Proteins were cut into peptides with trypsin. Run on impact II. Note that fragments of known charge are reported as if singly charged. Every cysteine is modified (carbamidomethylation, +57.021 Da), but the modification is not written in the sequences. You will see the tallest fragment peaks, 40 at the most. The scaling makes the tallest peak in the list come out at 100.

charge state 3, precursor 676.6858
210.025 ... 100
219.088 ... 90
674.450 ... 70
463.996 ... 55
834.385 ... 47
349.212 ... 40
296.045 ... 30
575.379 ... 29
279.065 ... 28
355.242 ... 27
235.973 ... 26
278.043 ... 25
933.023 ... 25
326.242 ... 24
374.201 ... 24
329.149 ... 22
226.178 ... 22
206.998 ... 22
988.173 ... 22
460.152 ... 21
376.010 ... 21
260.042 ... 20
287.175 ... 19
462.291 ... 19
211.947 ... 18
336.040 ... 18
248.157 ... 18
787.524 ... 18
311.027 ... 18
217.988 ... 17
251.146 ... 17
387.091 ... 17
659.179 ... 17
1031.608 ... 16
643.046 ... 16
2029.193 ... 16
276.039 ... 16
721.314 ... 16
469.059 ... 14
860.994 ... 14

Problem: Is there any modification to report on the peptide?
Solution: No, none.

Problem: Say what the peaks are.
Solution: 248.157 y2+ +TK | 349.212 y3+ +T | 462.291 y4+ +I | 575.379 y5+ +L | 674.450 y6+ +V | 787.524 y7+ +I | 1031.608 y9+ +DE | 721.314 b6+ | 834.385 b7+ +L

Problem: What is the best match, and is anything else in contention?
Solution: YEEGIELYDEIVLITTK
Conf.: 0.99
Alternative assignments: none

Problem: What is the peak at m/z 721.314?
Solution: Ion: b6+. m/z: 721.314. Corresponds to the first 6 residues (YEEGIE), charge 1+.

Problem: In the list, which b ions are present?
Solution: b6 and b7.

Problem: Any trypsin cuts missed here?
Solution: Zero.